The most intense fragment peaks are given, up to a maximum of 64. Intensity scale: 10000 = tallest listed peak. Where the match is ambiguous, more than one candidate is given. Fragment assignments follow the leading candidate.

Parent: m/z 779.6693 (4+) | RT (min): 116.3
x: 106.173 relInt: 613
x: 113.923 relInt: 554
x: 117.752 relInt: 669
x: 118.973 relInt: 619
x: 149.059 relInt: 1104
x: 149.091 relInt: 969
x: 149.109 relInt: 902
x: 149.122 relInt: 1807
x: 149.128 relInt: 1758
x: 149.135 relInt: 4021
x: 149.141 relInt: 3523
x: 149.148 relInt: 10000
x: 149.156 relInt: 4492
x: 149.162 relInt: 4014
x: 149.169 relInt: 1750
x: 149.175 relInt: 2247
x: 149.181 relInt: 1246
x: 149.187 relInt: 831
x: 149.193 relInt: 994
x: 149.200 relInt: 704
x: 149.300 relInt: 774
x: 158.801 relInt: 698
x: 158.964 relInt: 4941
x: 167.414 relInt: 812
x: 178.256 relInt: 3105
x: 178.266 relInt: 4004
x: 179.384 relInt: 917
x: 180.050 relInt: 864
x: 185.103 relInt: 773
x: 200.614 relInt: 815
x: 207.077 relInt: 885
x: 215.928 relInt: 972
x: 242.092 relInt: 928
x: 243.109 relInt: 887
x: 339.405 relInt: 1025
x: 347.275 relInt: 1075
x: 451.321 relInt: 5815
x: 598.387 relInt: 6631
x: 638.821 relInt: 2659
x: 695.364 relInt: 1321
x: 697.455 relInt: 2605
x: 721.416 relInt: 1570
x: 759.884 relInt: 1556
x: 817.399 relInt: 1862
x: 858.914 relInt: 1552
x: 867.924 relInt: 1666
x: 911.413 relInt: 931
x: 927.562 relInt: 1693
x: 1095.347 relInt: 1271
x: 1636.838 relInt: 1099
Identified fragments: 451.321 y1, 598.387 y2, 697.455 y3, 927.562 y5, 721.416 b4, 638.821 b9(2+), 695.364 b10(2+), 759.884 b11(2+), 817.399 b12(2+), 867.924 b13(2+), 858.914 b13-H2O(2+)
Call: SSK[+304.2071]NPEEAELEDTLNQVMVVFK[+304.2071] 90%
Precursor error: +2.5 ppm
Explained intensity: 29%
Backbone bonds with an ion: 10 of 21
From protein: Cullin-1 (Cul1, Q9WTX6)
Location: 433-454
Taxon: Mus musculus
Neutral mass: 3114.648 Da

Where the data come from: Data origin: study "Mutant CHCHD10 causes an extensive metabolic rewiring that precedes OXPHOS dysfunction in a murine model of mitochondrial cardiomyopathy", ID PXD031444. The origin of the sample is Mus musculus. Recorded for this sample: material: heart. The digesting enzyme was trypsin. Measured on Orbitrap Fusion Lumos (HCD).